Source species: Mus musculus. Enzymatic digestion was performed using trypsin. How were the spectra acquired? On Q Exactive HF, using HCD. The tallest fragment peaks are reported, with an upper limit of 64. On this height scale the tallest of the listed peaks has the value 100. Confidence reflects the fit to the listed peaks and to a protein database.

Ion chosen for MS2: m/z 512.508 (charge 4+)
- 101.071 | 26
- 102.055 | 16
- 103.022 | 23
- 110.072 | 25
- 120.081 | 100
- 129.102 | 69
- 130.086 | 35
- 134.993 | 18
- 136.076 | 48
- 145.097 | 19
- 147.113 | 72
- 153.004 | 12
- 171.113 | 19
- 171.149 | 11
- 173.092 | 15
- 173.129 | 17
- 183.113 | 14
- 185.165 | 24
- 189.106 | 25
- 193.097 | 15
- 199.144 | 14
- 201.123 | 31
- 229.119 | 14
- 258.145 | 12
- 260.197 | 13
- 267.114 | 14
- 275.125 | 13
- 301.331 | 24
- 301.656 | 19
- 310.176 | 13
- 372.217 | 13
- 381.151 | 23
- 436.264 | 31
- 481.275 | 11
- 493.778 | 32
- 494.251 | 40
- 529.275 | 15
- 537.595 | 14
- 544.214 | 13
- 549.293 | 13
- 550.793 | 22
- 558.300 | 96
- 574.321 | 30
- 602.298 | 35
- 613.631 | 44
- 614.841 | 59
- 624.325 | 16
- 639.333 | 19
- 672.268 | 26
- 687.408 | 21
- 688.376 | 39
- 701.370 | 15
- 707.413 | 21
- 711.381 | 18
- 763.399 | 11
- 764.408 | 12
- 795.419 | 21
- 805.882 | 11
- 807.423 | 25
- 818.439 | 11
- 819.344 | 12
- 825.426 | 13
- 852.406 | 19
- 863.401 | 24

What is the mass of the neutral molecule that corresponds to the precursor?
2046.003 Da, from (m/z − 1.00728) × 4.

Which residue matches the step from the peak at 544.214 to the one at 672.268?
The difference is 128.054, which corresponds to glutamine (Q), residue mass 128.059.

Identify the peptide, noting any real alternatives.
DHQYQFLEDAVRNQRK (very high, 99%)

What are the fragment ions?
101.071	imm(Q)
102.055	imm(E)
110.072	imm(H)
120.081	imm(F)
129.102	y1-H2O
130.086	y1-NH3
136.076	imm(Y)
147.113	y1
381.151	b3
436.264	y7^2
493.778	y8^2
544.214	b4
549.293	y9-H2O^2
558.300	y9^2
614.841	y10^2
672.268	b5
688.376	y11^2
819.344	b6
825.426	y13-NH3^2

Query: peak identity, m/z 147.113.
m/z 147.113 is identified as y1, representing the last residue (K), charge 1+.

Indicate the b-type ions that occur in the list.
b3, b4, b5 and b6.